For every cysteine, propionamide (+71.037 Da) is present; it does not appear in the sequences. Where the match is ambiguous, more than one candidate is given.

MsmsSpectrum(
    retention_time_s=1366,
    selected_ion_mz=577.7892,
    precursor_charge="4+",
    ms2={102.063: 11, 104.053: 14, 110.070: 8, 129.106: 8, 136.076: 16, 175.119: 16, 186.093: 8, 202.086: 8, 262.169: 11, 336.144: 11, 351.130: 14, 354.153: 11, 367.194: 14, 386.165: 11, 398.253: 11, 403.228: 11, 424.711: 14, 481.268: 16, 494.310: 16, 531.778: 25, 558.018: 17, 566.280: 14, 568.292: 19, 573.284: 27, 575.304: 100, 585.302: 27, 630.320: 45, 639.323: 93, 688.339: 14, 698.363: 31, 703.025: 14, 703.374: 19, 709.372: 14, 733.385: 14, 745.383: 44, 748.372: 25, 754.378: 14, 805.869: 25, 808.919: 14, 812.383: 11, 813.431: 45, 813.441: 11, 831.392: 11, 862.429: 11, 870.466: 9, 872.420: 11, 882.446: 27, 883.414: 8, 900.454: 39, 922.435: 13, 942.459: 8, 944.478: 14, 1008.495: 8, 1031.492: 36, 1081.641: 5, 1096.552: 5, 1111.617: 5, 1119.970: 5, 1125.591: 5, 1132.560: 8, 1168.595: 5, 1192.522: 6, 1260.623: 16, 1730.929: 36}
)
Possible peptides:
- NSQRVIDSMQSTLDSEVRSR 0.99
Modified residues: none; Mass error: +1.7 ppm; Matched intensity: 60%; Cleavages seen: 11 of 19; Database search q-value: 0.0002; Residues the ladder does not order: N1-S2, Q3-V5, T12-L13, S15-S19
Ions assigned:
y10 2+	575.304
y11 2+	639.323
y11-H2O 2+	630.320
b7	813.431
b8	900.454
b9	1031.492
precursor-H2O 4+	573.284
b5	585.302
b8-H2O	882.446
y13 2+	748.372
y9 2+	531.778
y14 2+	805.869
b5-NH3	568.292
y1	175.119
y11-NH3	1260.623
imm. M	104.053
y6 2+	367.194
y7 2+	424.711
y10-H2O 2+	566.280
y18 3+	703.025
y6	733.385
y8-NH3	944.478
y7-NH3	831.392
y15 2+	862.429
b2	202.086
b8-NH3	883.414
y10-NH3	1132.560

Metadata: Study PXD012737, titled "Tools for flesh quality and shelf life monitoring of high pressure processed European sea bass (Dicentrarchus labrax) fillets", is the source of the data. Biological source: Dicentrarchus labrax. Sample conditions: run type: pooled QC. Proteins were proteolysed with trypsin. Spectrometer: TripleTOF 5600.